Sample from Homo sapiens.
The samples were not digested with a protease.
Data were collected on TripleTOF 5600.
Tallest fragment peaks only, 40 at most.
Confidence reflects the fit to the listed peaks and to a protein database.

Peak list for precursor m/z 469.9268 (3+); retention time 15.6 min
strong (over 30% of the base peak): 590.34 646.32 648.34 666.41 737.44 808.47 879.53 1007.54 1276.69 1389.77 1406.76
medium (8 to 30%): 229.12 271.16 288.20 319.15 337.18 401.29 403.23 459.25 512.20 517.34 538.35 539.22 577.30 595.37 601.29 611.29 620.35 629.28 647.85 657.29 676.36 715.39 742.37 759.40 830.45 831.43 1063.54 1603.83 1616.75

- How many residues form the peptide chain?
  Residue count: 14.

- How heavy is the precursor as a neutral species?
  1406.759 Da, found by subtracting 1.00728 from the m/z and multiplying the difference by 3.

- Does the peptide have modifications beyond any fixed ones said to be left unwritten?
  No.

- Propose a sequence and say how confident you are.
  1) LDTAQAAAAGHRLL (confidence 99%)

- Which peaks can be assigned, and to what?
  y12^2 590.34
y8 808.47
y7 737.44
y6 666.41
y9 879.53
b13 1276.69
y5 595.37
b8 742.37
y4 538.35
y13^2 647.85
b2 229.12
y3 401.29

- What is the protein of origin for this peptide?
  Lysosomal alpha-mannosidase (MAN2B1, O00754), residues 846 to 859.

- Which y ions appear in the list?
  y3, y4, y5, y6, y7, y8, y9, y12 and y13.